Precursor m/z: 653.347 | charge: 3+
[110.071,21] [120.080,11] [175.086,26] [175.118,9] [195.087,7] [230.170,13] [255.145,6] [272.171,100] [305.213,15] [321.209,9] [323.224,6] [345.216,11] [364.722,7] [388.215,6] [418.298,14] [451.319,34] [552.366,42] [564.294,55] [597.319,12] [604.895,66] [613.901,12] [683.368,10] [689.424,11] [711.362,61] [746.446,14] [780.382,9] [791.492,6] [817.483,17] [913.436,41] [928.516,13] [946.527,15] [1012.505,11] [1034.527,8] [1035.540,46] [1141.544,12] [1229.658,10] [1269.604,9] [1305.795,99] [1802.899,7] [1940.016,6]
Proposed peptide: [TMTpro]-GSDFW[Oxidation]VEAGHTK[TMTpro] (confidence 90%)
Molecular formula: C76[13C]14H134N18[15N]4O26
Intensity explained: 48%
Bond coverage: 9 of 11
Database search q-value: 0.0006
Interpreted peaks:
y1	451.319
y2	552.366
y3	689.424
y3(2+)	345.216
y4	746.446
y5	817.483
y6	946.527
b3	564.294
b4	711.362
b5	913.436
b6	1012.505
b7	1141.544
b9	1269.604
y4-18(2+)	364.722
y6-18	928.516
y8-18	1229.658
a4	683.368
int(GH)	195.087
imm H	110.071
imm F	120.080
cleaved tag	305.213

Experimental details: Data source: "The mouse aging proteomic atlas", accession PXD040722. The sample comes from Mus musculus. Experimental condition: strain: C57BL/6J; genotype: wild type; mixed in run: ages 6, 15, 24 and 30 months. Proteolytic enzyme: trypsin. These spectra were measured on Orbitrap Fusion Lumos.